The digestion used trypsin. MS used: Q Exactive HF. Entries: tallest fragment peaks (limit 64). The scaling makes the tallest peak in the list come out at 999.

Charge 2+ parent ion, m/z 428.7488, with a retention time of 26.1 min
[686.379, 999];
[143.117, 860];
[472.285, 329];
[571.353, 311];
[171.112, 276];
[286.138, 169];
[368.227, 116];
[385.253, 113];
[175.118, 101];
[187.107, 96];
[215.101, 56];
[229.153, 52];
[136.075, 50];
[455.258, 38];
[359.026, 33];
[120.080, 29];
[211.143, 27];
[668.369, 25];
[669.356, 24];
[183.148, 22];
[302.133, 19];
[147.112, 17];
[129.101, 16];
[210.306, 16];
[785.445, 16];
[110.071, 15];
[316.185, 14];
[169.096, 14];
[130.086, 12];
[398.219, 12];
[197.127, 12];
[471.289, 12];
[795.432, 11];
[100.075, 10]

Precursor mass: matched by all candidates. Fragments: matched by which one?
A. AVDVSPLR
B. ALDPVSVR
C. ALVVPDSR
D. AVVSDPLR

Best fit: A
b and y ions with a match: 8 for A, 2 for B, 2 for C and 5 for D.

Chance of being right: 0.99
Explained peaks: y1 at 175.12, y3 at 385.25, y4 at 472.29, y5 at 571.35, y6 at 686.38, y7 at 785.45, b2 at 171.11, b3 at 286.14, y3-NH3 at 368.23, y4-NH3 at 455.26, y6-H2O at 668.37, y6-NH3 at 669.36, a2 at 143.12, int. VS-H2O at 169.10, int. PL-CO at 183.15, int. VS at 187.11, int. PL at 211.14, int. VD at 215.10, int. DVS at 302.13